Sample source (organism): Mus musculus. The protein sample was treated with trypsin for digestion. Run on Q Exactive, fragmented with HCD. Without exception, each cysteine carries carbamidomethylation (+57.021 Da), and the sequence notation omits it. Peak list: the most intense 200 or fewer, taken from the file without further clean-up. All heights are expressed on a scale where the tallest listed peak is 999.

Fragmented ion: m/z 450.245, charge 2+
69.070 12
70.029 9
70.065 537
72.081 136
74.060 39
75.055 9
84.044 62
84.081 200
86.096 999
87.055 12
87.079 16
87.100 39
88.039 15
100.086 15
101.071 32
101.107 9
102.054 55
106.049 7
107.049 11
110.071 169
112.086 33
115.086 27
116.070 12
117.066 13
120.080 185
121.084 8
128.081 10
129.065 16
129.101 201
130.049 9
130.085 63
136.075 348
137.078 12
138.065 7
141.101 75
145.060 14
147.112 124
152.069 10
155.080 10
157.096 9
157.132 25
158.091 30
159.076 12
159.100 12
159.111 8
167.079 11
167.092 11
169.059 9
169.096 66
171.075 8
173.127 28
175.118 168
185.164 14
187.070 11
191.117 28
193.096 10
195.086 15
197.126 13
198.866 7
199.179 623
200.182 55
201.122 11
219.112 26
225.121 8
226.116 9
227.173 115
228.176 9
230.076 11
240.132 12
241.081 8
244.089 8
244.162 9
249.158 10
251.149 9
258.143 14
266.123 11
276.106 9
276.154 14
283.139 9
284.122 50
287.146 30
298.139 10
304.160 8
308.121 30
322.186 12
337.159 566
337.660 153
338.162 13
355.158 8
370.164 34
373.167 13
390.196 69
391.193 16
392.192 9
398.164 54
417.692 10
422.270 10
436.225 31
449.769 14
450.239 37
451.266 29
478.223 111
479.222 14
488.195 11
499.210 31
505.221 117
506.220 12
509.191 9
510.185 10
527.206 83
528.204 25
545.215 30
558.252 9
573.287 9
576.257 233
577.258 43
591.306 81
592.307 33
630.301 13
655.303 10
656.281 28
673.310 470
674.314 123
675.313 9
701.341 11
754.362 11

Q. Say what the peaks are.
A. y1 +K at 147.112 | y2 +E at 276.154 | y3 +N at 390.196 | y4 +D at 505.221 | y5 +A at 576.257 | y6 +P at 673.310 | y6²⁺ at 337.159 | b2 +LI at 227.173 | y1-H2O at 129.101 | y1-NH3 at 130.085 | y2-H2O at 258.143 | y3-NH3 at 373.167 | y4-NH3 at 488.195 | y5-H2O at 558.252 | y6-H2O at 655.303 | y6-NH3 at 656.281 | a2 at 199.179 | prec²⁺ at 450.239 | PA-CO internal at 141.101 | AD-CO internal at 159.076 | PA internal at 169.096 | AD internal at 187.070 | DN internal at 230.076 | NE internal at 244.089 | PAD internal at 284.122 | PADN internal at 398.164 | PADNE internal at 527.206 | imm P at 70.065 | imm E-H2O at 84.044 | imm K-NH3 at 84.081 | imm L/I at 86.096 | imm N at 87.055 | imm D at 88.039 | imm K at 101.107 | imm E at 102.054 | imm L/I iso1 at 87.100 | a2 iso1 at 200.182 | b2 iso1 at 228.176 | y6²⁺ iso1 at 337.660 | y6²⁺ iso2 at 338.162 | y4 iso1 at 506.220 | y5 iso1 at 577.258 | y6 iso1 at 674.314 | y6 iso2 at 675.313

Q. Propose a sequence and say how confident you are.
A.
1. LIPADNEK, 99%

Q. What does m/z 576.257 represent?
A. The peak at m/z 576.257 is assigned to y5, which represents the last 5 residues (ADNEK), charge 1+.

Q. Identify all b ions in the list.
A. b2.

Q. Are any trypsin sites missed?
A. None present.